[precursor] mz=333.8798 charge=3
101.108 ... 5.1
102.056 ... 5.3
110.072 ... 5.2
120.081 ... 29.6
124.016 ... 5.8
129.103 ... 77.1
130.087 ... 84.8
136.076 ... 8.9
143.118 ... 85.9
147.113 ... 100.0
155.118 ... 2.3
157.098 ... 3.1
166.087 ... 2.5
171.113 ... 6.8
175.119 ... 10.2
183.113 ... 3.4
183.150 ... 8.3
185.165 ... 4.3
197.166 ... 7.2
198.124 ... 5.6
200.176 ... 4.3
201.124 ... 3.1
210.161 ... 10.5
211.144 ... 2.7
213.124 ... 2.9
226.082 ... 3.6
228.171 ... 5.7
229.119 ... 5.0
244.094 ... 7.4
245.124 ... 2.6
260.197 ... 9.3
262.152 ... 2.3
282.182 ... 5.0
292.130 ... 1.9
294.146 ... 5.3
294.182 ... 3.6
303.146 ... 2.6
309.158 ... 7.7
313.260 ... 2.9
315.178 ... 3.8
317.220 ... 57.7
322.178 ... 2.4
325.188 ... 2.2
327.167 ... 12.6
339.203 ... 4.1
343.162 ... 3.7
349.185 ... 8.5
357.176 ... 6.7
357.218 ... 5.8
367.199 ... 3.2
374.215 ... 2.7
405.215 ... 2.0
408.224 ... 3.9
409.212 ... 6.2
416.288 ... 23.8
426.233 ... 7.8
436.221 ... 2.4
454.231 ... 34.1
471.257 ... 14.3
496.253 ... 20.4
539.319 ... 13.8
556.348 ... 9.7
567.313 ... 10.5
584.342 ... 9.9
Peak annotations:
- 147.113: y1+ +K
- 260.197: y2+ +I
- 317.220: y3+ +G
- 416.288: y4+ +V
- 228.171: b2+ +KV
- 357.218: b3+ +E
- 471.257: b4+ +N
- 584.342: b5+ +L
- 129.103: y1-H2O+
- 130.087: y1-NH3+
- 210.161: b2-H2O+
- 211.144: b2-NH3+
- 339.203: b3-H2O+
- 454.231: b4-NH3+
- 567.313: b5-NH3+
- 101.108: a1+
- 200.176: a2+
- 556.348: a5+
- 143.118: internal GI-CO
- 157.098: internal VG
- 171.113: internal GI
- 201.124: internal VE-CO
- 226.082: internal EN-H2O
- 229.119: internal VE
- 244.094: internal EN
- 343.162: internal VEN
- 357.176: internal ENL
- 102.056: imm(E)
Ranked matches: {"KVENLVGIK": 0.99}
Chemical formula: C45H82N12O13
Monoisotopic mass: 998.6124 Da
Error: +5.1 ppm
Share of listed intensity explained: 73%
Bond coverage: 7 of 8
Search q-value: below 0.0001
Neutral mass: 998.618 Da
Order not fixed by the main ion series: K1-V2

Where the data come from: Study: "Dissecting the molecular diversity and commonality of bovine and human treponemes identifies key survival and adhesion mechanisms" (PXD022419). Sample conditions: material: cell pellet. The proteins underwent trypsin digestion. These spectra were measured on Q Exactive.